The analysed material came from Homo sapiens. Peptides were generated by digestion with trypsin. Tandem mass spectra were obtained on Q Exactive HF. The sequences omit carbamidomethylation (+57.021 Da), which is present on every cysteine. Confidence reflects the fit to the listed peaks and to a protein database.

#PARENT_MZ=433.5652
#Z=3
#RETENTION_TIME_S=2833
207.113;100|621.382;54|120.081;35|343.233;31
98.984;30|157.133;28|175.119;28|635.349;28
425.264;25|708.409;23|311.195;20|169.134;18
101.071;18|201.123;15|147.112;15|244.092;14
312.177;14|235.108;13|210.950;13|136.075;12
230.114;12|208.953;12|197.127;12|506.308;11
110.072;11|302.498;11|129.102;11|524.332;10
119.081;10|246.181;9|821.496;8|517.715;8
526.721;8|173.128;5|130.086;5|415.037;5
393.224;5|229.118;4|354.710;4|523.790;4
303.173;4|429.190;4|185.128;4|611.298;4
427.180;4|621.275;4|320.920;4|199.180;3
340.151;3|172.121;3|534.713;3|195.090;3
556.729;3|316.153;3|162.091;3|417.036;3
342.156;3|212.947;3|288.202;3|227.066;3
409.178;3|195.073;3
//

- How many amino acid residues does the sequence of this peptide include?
  The peptide has 11 residues.

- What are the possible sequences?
  SFQDLSPVIHR
Probability correct: 99%
Other contenders: none in contention

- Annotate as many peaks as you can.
  101.071 Q immonium, 110.072 H immonium, 120.081 F immonium, 169.134 int. PV-CO, 173.128 int. LS-CO, 175.119 y1, 197.127 int. PV, 201.123 int. LS, 207.113 a2, 229.118 int. DL, 235.108 b2, 244.092 int. QD, 311.195 y5^2, 312.177 y2, 354.710 y6^2, 425.264 y3, 523.790 y9-H2O^2, 524.332 y4, 621.382 y5, 708.409 y6, 821.496 y7

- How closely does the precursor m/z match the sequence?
  Referenced to the computed m/z of 433.5666, the error is -3.2 ppm.

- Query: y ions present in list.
  y1, y2, y3, y4, y5, y6 and y7.

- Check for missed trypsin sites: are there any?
  None.

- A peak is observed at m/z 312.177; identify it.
  m/z 312.177 = y2; the last 2 residues (HR), charge 1+.